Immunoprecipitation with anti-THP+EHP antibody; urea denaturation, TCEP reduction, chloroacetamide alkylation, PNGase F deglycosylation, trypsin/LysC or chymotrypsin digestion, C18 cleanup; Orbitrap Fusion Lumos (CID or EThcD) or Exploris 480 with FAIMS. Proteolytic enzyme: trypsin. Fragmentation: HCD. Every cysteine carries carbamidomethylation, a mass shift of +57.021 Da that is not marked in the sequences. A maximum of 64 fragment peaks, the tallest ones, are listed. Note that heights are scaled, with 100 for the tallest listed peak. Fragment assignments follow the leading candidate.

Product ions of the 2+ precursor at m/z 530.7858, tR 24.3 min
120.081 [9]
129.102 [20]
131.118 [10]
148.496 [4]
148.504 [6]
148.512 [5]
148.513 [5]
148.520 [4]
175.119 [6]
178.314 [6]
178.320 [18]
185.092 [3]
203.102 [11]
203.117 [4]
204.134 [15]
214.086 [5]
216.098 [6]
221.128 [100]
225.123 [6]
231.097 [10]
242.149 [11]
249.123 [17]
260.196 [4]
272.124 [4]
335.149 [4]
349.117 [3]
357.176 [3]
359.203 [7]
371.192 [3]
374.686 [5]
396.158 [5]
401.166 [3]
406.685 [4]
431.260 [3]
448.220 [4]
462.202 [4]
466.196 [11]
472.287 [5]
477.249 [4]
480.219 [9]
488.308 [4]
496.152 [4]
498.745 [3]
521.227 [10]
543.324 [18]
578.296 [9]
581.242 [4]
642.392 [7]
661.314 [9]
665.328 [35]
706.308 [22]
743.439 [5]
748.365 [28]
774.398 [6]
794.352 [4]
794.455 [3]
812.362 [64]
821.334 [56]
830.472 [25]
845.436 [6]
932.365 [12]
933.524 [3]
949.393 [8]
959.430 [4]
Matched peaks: {"y1": 175.119, "a2": 203.102, "b2": 231.097, "y3": 359.203, "b4-H2O": 401.166, "y4": 472.287, "y5": 543.324, "y6": 642.392, "y7": 743.439, "y8": 830.472}
Peptide matches:
- TESTVAISPR (confidence 0.90)
Mods: none; Monoisotopic mass: 1059.5560 Da; Precursor mass error: +1.0 ppm; Intensity explained: 14%; Residues the ladder does not order: T1-E2, S8-P9
Probable second peptide in the scan: TFM[+15.9949]STCLKG [z=2] - y2 204.134, b2 249.123, b3 396.158, y4 477.249, y5 578.296, y6 665.328, y7 812.362, y8 959.430